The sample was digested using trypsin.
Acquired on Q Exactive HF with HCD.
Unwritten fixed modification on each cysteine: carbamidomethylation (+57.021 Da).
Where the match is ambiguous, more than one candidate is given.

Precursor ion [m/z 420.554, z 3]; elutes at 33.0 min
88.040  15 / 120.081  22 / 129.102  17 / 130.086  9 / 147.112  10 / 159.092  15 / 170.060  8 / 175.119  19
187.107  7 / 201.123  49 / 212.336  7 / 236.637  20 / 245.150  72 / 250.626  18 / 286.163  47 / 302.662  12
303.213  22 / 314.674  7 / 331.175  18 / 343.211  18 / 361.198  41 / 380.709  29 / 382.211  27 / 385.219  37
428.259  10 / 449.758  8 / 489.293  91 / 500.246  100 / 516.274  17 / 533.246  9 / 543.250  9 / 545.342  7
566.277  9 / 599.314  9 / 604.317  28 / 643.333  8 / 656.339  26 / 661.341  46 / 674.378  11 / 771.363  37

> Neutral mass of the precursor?
Mass (neutral) 1258.640 Da, computed as (m/z − 1.00728) × 3.

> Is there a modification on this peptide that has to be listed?
Negative.

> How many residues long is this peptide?
A total of 10 residues.

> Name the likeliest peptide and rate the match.
DLRDVGDWRK (near certain)

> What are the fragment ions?
y1: 147.112
y2: 303.213
y3: 489.293
y3²⁺: 245.150
y4: 604.317
y4²⁺: 302.662
y5: 661.341
y5²⁺: 331.175
y6²⁺: 380.709
y8²⁺: 516.274
y9³⁺: 382.211
b3: 385.219
b4: 500.246
b4²⁺: 250.626
b5: 599.314
b6: 656.339
b7: 771.363
y1-H2O: 129.102
y1-NH3: 130.086
y3-NH3²⁺: 236.637
y5-H2O: 643.333
a1: 88.040
a2: 201.123
imm(W): 159.092